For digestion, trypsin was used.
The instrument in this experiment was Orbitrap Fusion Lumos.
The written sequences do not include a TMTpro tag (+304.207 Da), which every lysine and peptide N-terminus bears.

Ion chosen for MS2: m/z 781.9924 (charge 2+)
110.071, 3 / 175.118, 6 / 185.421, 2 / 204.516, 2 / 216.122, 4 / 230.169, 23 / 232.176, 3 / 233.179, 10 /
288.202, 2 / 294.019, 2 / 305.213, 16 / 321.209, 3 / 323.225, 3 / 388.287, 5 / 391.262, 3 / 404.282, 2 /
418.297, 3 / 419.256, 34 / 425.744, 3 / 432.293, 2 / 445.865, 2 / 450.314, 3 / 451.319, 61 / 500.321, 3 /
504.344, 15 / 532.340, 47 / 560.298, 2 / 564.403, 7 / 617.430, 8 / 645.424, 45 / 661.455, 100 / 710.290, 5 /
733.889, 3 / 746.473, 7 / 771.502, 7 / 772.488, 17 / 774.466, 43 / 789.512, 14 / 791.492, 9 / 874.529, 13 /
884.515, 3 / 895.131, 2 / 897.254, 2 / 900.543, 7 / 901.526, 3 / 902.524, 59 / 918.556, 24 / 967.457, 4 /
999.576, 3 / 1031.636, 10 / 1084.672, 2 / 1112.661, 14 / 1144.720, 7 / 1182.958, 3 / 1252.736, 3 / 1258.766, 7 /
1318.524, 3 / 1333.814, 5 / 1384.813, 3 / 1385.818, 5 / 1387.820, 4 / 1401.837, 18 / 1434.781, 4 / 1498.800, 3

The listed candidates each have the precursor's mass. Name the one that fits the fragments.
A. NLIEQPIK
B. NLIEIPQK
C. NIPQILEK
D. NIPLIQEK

A, sequence NLIEQPIK.

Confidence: almost certain, 99%
Explained peaks: 661.455 y3 | 451.319 y1 | 902.524 b5 | 532.340 b2 | 645.424 b3 | 774.466 b4 | 419.256 b1 | 918.556 y5 | 772.488 y4-NH3 | 305.213 tag ion | 504.344 a2 | 1112.661 b7 | 789.512 y4 | 874.529 a5 | 1031.636 y6 | 617.430 a3 | 1144.720 y7 | 771.502 y4-H2O | 564.403 y2 | 900.543 y5-H2O | 746.473 a4 | 999.576 b6 | 901.526 y5-NH3 | 884.515 b5-H2O | 391.262 a1 | 1084.672 a7